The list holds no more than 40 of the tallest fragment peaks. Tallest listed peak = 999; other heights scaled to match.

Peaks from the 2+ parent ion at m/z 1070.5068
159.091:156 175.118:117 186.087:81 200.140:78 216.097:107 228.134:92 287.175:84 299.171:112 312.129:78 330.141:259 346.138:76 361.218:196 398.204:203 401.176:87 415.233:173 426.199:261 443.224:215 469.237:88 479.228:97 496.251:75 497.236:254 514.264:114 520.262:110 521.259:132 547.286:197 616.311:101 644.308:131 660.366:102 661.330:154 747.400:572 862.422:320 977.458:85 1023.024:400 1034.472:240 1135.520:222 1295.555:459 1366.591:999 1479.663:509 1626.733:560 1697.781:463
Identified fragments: 175.118 y1, 361.218 y3, 547.286 y5, 660.366 y6, 747.400 y7, 862.422 y8, 977.458 y9, 1034.472 y10, 1135.520 y11, 1295.555 y12, 1366.591 y13, 1479.663 y14, 1626.733 y15, 1697.781 y16, 216.097 b3, 330.141 b4, 443.224 b5, 514.264 b6, 661.330 b7, 312.129 b4-H2O, 426.199 b5-NH3, 496.251 b6-H2O, 497.236 b6-NH3, 644.308 b7-NH3, 186.087 int(AN), 200.140 int(NI-CO), 228.134 int(NI), 299.171 int(ANI)
Proposed peptide: SGANIAFIAC(cam)TGDDSIGESVR (prob. 99%)
Chemical formula: C88H142N26O34S | Share of listed intensity explained: 81% | Organism: Escherichia coli | Neutral mass: 2138.999 Da | Stretches of unproven order: S1-A3, G17-E18, S19-V20

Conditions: Species: Escherichia coli. Proteins were subjected to digestion with trypsin. Acquisition details: instrument Q Exactive, fragmentation HCD.